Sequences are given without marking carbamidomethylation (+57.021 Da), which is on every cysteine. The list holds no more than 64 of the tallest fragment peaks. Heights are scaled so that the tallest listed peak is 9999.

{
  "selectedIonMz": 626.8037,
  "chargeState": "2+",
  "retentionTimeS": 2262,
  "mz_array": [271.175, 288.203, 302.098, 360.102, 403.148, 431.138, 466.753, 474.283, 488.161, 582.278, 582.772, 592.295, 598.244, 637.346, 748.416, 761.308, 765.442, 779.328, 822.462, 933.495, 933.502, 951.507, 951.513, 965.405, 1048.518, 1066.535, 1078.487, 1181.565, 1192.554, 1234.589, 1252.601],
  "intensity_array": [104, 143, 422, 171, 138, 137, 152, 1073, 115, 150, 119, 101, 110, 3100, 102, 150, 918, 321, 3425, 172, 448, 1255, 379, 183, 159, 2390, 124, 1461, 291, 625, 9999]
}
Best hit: ADDEGKYWLR
Est. probability: 0.99
Other candidates: none in contention
Cleavages seen: 9 of 9
Species: Chryseobacterium nematophagum
Peptide ends: one end was not made by the enzyme
Stretches of unproven order: none
Peak labels:
y2-NH3	271.175
y2	288.203
b3	302.098
internal-DDE	360.102
a4	403.148
b4	431.138
y3	474.283
b5	488.161
y9-H2O^2+	582.278
y9-NH3^2+	582.772
b6-H2O	598.244
y4	637.346
y5-NH3	748.416
b7-H2O	761.308
y5	765.442
b7	779.328
y6	822.462
y7-H2O	933.495
y7	951.507
b8	965.405
y8-H2O	1048.518
y8	1066.535
b9	1078.487
y9	1181.565
p	1252.601

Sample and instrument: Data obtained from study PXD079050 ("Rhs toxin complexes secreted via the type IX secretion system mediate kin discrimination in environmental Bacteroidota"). Sample origin: Chryseobacterium nematophagum. Recorded for this sample: material: culture supernatant (secreted proteins); genotype: wild type; time: overnight culture; extract: TCA precipitation. Proteolysis was carried out with trypsin. The measurements were made on timsTOF HT.